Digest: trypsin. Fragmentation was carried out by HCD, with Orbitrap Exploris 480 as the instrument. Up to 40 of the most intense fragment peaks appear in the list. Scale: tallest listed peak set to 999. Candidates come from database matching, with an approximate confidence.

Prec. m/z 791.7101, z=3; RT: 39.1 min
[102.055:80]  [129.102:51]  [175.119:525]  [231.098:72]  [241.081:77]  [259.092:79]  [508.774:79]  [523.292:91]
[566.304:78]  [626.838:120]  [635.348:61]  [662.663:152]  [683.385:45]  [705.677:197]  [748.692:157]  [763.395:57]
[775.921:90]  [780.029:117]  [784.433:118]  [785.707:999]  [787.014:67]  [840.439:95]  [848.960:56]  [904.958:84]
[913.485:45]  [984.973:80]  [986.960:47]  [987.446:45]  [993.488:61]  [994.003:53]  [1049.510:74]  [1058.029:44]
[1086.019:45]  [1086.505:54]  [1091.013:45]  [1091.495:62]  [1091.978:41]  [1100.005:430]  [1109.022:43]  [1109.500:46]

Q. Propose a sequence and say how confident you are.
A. {"EEEC[Carbamidomethyl]EEGQIPRPRPQHPER": 0.99}

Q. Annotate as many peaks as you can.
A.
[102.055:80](a1+)  [129.102:51](?)  [175.119:525](y1+)  [231.098:72](a2+)  [241.081:77](b2-H2O+)  [259.092:79](b2+)  [508.774:79](y8++)  [523.292:91](?)
[566.304:78](?)  [626.838:120](y10-NH3++)  [635.348:61](y10++)  [662.663:152](y16+++)  [683.385:45](y11-NH3++)  [705.677:197](y17+++)  [748.692:157](y18+++)  [763.395:57](y6+)
[775.921:90](y13-NH3++)  [780.029:117](?)  [784.433:118](y13++)  [785.707:999](parent-H2O+++)  [787.014:67](?)  [840.439:95](y14-NH3++)  [848.960:56](y14++)  [904.958:84](y15-NH3++)
[913.485:45](y15++)  [984.973:80](y16-NH3++)  [986.960:47](b16++)  [987.446:45](?)  [993.488:61](y16++)  [994.003:53](?)  [1049.510:74](y17-NH3++)  [1058.029:44](y17++)
[1086.019:45](?)  [1086.505:54](?)  [1091.013:45](b18-H2O++)  [1091.495:62](b18-NH3++)  [1091.978:41](?)  [1100.005:430](b18++)  [1109.022:43](?)  [1109.500:46](?)